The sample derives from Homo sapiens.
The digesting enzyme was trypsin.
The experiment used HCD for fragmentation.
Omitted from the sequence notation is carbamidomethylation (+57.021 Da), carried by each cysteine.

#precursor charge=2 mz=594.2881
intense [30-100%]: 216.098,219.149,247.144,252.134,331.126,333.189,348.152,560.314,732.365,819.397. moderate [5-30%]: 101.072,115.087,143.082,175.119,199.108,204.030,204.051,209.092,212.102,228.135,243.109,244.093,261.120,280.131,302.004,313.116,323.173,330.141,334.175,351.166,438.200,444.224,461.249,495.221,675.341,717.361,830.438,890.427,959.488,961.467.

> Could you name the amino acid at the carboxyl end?
Residue: arginine (R).

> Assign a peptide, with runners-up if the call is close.
EPAASGDVQGTR [confident]

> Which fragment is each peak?
internal-ASG 216.098
y8 819.397
y7 732.365
internal-ASGD 331.126
y5 560.314
y3 333.189
y9 890.427
y10 961.467
y4 461.249
b2-H2O 209.092
b4-H2O 351.166
y4-NH3 444.224
b6-H2O 495.221
y1 175.119
b5-H2O 438.200
b3-H2O 280.131
a2 199.108
y6 675.341
immonium Q 101.072
internal-AA 143.082
internal-AA-CO 115.087
internal-VQ 228.135